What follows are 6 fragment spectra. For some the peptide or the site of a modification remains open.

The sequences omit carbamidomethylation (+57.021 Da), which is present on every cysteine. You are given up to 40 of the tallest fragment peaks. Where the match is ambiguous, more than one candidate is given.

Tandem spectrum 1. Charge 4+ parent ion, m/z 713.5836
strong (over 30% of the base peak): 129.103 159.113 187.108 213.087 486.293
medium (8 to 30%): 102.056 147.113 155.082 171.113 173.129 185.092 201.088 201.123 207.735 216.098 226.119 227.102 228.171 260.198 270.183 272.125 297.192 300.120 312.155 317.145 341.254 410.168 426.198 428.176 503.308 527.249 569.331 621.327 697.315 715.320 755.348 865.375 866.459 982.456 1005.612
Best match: SVADAAEAVETVAEPDSQVVEST[Phospho]PELK
Reliability: 85%
Close rivals: nothing close
Precursor mass error: -0.2 ppm; Taxon: Neurospora crassa; Observed mass: 2850.305 Da
Fragment assignments:
| m/z | ion |
|---|---|
| 147.113 | y1 |
| 260.198 | y2 |
| 486.293 | y4 |
| 982.456 | y8 |
| 187.108 | b2 |
| 715.320 | b8 |
| 129.103 | y1-H2O |
| 569.331 | y5-H3PO4 |
| 865.375 | y7-H2O |
| 426.198 | b5-H2O |
| 697.315 | b8-H2O |
| 159.113 | a2 |
| 171.113 | VA internal |
| 173.129 | TV-CO internal |
| 185.092 | PD-CO internal |
| 201.088 | AE internal |
| 201.123 | TV internal |
| 213.087 | PD internal |
| 216.098 | SQ internal |
| 227.102 | EP internal |
| 272.125 | AAE internal |
| 300.120 | PDS internal |
| 428.176 | PDSQ internal |
| 527.249 | PDSQV internal |
| 102.056 | imm(E) |

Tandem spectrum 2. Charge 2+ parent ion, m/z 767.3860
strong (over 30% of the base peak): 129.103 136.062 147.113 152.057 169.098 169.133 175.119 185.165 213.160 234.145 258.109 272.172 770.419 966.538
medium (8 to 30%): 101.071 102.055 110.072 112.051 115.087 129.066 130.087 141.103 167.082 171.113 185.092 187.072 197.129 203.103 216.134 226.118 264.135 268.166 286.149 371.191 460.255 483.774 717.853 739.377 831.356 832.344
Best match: LVAGEPVAS[Phospho]GIQANK
Reliability: 90%
Close rivals: nothing close
Precursor mass error: -1.6 ppm; Taxon: Neurospora crassa; Observed mass: 1532.757 Da
Fragment assignments:
| m/z | ion |
|---|---|
| 147.113 | y1 |
| 460.255 | y4 |
| 213.160 | b2 |
| 129.103 | y1-H2O |
| 130.087 | y1-NH3 |
| 770.419 | y8-H3PO4 |
| 966.538 | y10-H3PO4 |
| 483.774 | y10-H3PO4^2 |
| 185.165 | a2 |
| 258.109 | AGE internal |
| 268.166 | PVA internal |
| 101.071 | imm(Q) |
| 102.055 | imm(E) |

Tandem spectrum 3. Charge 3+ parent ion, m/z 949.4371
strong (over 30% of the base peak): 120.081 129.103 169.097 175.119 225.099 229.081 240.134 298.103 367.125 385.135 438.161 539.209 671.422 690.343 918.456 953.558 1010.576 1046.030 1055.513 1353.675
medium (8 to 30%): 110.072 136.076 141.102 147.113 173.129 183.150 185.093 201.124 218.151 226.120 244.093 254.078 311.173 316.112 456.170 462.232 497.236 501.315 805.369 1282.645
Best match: [Acetyl]-ADSSATT[Phospho]PAAAADQLANLHLDEVTGER
Reliability: 70%
Close rivals: [Acetyl]-ADSS[Phospho]ATTPAAAADQLANLHLDEVTGER (prob. 10%); [Acetyl]-ADSSAT[Phospho]TPAAAADQLANLHLDEVTGER (prob. 5%); [Acetyl]-ADS[Phospho]SATTPAAAADQLANLHLDEVTGER (prob. 5%)
The doubt is over which residue is modified.
Taxon: Neurospora crassa; Observed mass: 2845.289 Da
Fragment assignments (first sequence):
| m/z | ion |
|---|---|
| 175.119 | y1 |
| 462.232 | y4 |
| 690.343 | y6 |
| 805.369 | y7 |
| 918.456 | y8 |
| 1055.513 | y9 |
| 1282.645 | y11 |
| 1353.675 | y12 |
| 1046.030 | y20^2 |
| 229.081 | b2 |
| 316.112 | b3 |
| 298.103 | b3-H2O |
| 385.135 | b4-H2O |
| 456.170 | b5-H2O |
| 240.134 | PAA internal |
| 311.173 | PAAA internal |
| 497.236 | PAAAAD internal |
| 110.072 | imm(H) |

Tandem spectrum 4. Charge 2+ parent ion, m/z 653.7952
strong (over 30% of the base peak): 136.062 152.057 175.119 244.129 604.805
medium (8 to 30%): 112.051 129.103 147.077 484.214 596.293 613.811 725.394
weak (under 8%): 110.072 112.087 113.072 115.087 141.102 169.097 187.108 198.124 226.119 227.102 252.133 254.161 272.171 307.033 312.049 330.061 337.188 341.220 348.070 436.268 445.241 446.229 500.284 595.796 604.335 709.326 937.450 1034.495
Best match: REES[Phospho]PQPLDR
Reliability: 90%
Close rivals: nothing close
Precursor mass error: +3.4 ppm; Taxon: Neurospora crassa; Observed mass: 1305.576 Da
Fragment assignments:
| m/z | ion |
|---|---|
| 175.119 | y1 |
| 500.284 | y4 |
| 725.394 | y6 |
| 484.214 | b4-H3PO4 |
| 709.326 | b6-H3PO4 |
| 1034.495 | b9-H3PO4 |
| 604.805 | p-H3PO4^2 |
| 112.087 | imm(R-NH3) |

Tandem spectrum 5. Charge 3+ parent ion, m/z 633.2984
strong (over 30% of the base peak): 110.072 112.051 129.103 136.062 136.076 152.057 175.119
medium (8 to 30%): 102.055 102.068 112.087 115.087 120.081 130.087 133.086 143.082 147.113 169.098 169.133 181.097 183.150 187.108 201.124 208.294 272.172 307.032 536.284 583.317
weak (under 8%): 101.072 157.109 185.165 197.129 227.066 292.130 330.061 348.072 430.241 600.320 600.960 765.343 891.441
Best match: YQS[Phospho]PSSIHQQQHHIK
Reliability: 40%
Close rivals: RDSEM[Oxidation]LTPEEYAERR (prob. 5%)
Another sequence also explains some of the peaks.
Observed mass: 1896.873 Da
Fragment assignments (first sequence):
| m/z | ion |
|---|---|
| 147.113 | y1 |
| 292.130 | b2 |
| 129.103 | y1-H2O |
| 130.087 | y1-NH3 |
| 101.072 | imm(Q) |
| 110.072 | imm(H) |
| 136.076 | imm(Y) |

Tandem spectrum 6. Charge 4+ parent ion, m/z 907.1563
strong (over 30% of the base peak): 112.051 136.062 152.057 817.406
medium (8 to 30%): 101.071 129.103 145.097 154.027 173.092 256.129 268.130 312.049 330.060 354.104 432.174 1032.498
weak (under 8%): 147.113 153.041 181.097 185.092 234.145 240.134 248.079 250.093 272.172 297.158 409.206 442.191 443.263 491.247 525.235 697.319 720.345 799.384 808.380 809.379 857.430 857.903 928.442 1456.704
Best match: TAT[Phospho]PSEQPS[Phospho]ASKTHLSEKEPAQQSQPTQEQSK
Reliability: 25%
Close rivals: TAT[Phospho]PSEQPSAS[Phospho]KTHLSEKEPAQQSQPTQEQSK (prob. 20%); TAT[Phospho]PSEQPSASKTHLS[Phospho]EKEPAQQSQPTQEQSK (prob. 20%); TAT[Phospho]PSEQPSASKT[Phospho]HLSEKEPAQQSQPTQEQSK (prob. 10%)
The doubt is over which residue is modified.
Observed mass: 3624.596 Da
Fragment assignments (first sequence):
| m/z | ion |
|---|---|
| 147.113 | y1 |
| 234.145 | y2 |
| 491.247 | y4 |
| 817.406 | y7 |
| 409.206 | y7^2 |
| 1032.498 | y9 |
| 1456.704 | y13 |
| 857.430 | y15^2 |
| 173.092 | b2 |
| 354.104 | b3 |
| 129.103 | y1-H2O |
| 928.442 | y8-NH3 |
| 256.129 | b3-H3PO4 |
| 697.319 | b7-H3PO4 |
| 145.097 | a2 |
| 297.158 | PAQ internal |
| 442.191 | PSEQ internal |
| 101.071 | imm(Q) |

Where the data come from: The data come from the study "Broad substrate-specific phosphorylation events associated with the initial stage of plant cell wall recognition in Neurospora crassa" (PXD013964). Origin (species): Neurospora crassa. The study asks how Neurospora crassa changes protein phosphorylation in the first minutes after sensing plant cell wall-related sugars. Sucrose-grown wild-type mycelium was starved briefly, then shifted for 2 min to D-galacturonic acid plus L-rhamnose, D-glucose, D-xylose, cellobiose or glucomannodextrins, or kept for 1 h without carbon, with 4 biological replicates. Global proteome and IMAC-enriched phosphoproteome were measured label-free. Proteins were digested with trypsin. The instrument was Q Exactive.